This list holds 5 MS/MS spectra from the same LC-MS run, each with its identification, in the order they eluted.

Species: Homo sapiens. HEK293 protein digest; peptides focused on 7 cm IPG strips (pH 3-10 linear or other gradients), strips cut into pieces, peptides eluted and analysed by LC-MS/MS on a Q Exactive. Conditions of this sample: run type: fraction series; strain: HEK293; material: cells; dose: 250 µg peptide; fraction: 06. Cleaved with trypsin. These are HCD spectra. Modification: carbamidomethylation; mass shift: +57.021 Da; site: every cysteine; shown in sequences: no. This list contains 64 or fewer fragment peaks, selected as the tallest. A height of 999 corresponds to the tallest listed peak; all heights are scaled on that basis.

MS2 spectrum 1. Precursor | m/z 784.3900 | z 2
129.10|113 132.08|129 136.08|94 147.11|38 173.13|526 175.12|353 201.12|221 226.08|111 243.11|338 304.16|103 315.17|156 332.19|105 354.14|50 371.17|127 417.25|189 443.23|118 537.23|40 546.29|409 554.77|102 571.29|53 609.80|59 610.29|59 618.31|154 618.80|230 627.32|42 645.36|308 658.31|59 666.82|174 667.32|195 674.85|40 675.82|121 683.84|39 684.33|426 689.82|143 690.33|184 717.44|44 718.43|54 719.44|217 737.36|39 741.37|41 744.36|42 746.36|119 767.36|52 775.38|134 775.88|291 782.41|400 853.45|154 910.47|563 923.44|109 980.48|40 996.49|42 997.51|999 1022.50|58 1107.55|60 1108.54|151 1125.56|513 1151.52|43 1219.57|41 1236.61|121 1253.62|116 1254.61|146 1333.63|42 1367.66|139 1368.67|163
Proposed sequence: SINQQSGAHVELQ(+0.98)R, probability 99%
Monoisotopic mass: 1566.7750 Da
Explained peaks:
mz,ion
173.13,a2
175.12,y1
201.12,b2
243.11,int(NQ)
304.16,y2
315.17,b3
371.17,int(NQQ)
417.25,y3
443.23,b4
546.29,y4
554.77,y10-NH3++
571.29,b5
618.31,y11-H2O++
618.80,y11-NH3++
627.32,y11++
645.36,y5
658.31,b6
675.82,y12-NH3++
684.33,y12++
775.38,precursor-H2O++
775.88,precursor-NH3++
782.41,y6
853.45,y7
910.47,y8
923.44,b9
980.48,y9-NH3
997.51,y9
1022.50,b10
1107.55,y10-H2O
1108.54,y10-NH3
1125.56,y10
1236.61,y11-NH3
1253.62,y11
1254.61,y11 isotope
1367.66,y12
1368.67,y12 isotope

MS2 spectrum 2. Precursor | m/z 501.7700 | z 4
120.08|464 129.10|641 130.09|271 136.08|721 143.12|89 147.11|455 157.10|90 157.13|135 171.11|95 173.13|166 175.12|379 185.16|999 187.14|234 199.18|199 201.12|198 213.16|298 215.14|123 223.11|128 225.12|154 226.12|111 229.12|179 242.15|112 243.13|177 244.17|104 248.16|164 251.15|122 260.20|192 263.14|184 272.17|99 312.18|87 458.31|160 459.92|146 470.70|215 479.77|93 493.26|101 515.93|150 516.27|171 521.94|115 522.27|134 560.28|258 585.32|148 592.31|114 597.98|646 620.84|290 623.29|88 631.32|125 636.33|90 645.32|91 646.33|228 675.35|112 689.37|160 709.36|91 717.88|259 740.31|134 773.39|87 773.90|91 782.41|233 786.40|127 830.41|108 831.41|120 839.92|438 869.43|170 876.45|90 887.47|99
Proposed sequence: VILDEGHAIRNPNAQQTK, probability 99%
Monoisotopic mass: 2003.0548 Da
Explained peaks:
mz,ion
129.10,y1-H2O
130.09,y1-NH3
147.11,y1
185.16,a2
201.12,int(LD-CO)
213.16,b2
229.12,int(LD)
248.16,y2
459.92,y12+++
521.94,y14+++
522.27,y14+++ isotope
560.28,y15+++
585.32,y10++
597.98,y16+++
620.84,y11++
689.37,y12++
717.88,y13++
773.39,y14-H2O++
773.90,y14-H2O++ isotope
782.41,y14++
786.40,y7
831.41,y15-NH3++
839.92,y15++

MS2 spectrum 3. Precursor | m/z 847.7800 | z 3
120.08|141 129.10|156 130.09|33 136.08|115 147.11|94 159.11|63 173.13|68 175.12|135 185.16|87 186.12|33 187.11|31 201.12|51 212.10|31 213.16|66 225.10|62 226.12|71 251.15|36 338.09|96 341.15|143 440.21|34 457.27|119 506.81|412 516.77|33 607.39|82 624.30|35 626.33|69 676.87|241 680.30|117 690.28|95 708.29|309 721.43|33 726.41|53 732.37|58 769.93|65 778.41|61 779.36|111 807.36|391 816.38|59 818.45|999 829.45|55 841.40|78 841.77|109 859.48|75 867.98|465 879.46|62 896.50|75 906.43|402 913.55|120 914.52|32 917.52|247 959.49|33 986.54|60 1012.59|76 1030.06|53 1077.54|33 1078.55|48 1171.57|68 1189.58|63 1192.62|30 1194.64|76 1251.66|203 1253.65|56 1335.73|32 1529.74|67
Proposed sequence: (-17.03)-QVASDSHVVPSVPQDVPAFVRPAR, probability 90%
Monoisotopic mass: 2540.3136 Da
Explained peaks:
mz,ion
120.08,Imm-F
159.11,int(SV-CO)
175.12,y1
187.11,int(SV)
225.10,int(SH)
226.12,int(PQ)
341.15,int(PQD)
440.21,int(VPQD)
457.27,y8++
506.81,y9++
624.30,int(PSVPQD)
676.87,y12++
680.30,a7
690.28,b7-H2O
708.29,b7
726.41,y13++
769.93,y14++
779.36,a8
807.36,b8
818.45,y15++
841.77,precursor-H2O+++
859.48,y16-NH3++
867.98,y16++
896.50,y8-NH3
906.43,b9
917.52,y17++
1171.57,b12-H2O
1189.58,b12

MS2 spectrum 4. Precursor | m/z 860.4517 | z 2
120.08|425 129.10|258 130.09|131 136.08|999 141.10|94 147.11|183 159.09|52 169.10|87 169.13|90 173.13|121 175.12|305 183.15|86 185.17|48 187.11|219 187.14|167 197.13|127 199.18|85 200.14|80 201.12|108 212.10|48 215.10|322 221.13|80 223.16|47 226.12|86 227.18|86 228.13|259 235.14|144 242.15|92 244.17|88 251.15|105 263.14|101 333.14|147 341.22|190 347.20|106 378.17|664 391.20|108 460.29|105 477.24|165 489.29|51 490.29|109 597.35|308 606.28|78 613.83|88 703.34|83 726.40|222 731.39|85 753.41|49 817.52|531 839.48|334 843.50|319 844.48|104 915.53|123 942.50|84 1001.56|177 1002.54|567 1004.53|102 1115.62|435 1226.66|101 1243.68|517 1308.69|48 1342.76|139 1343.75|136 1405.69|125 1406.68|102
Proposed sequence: DVYVQLYLQ(+0.98)HLTAR, probability 99%
Monoisotopic mass: 1718.8992 Da
Explained peaks:
mz,ion
136.08,Imm-Y
175.12,y1
187.11,a2
200.14,int(VQ-CO)
215.10,b2
223.16,int(HL-CO)
228.13,int(VQ)
235.14,int(VY-CO)
242.15,int(QL)
251.15,int(HL)
263.14,int(VY)
341.22,int(VQL)
347.20,y3
378.17,b3
391.20,int(YVQ)
460.29,y4
477.24,b4
597.35,y5
613.83,y10-NH3++
726.40,y6
753.41,y12++
839.48,y7
1002.54,y8
1115.62,y9
1226.66,y10-NH3
1243.68,y10
1342.76,y11

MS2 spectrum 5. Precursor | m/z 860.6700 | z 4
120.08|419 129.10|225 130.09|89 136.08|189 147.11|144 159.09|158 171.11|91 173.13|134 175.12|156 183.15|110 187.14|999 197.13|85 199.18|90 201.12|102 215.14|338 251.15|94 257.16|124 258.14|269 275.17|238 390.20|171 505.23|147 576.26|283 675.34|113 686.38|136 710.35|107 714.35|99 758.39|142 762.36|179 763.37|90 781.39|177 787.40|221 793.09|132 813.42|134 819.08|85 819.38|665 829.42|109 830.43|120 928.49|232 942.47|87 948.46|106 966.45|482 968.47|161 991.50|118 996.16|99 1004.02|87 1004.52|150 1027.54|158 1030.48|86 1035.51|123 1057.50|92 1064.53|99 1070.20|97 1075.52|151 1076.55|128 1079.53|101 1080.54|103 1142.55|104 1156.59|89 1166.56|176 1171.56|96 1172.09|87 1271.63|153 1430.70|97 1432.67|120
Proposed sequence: TIFTGHTAVVEDVSWHLLHESLFGSVADDQK with an M+1 precursor, probability 90%
Monoisotopic mass: 3437.6892 Da
Explained peaks:
mz,ion
120.08,Imm-F
129.10,y1-H2O
130.09,y1-NH3
147.11,y1
159.09,Imm-W
171.11,int(AV)
173.13,int(SL-CO)
187.14,a2
197.13,b2-H2O
201.12,int(SL)
215.14,b2
251.15,int(HL)
257.16,y2-H2O
258.14,y2-NH3
275.17,y2
390.20,y3
505.23,y4
576.26,y5
675.34,y6
758.39,b7
762.36,y7
787.40,b21+++
813.42,b15-H2O++
819.38,y8
829.42,b8
830.43,b8 isotope
928.49,b9
966.45,y9
991.50,y17++
1004.02,b18++
1004.52,b18++ isotope
1027.54,b10
1075.52,y29+++
1079.53,y10
1080.54,y10 isotope
1156.59,b11
1166.56,y11
1271.63,b12
1432.67,y13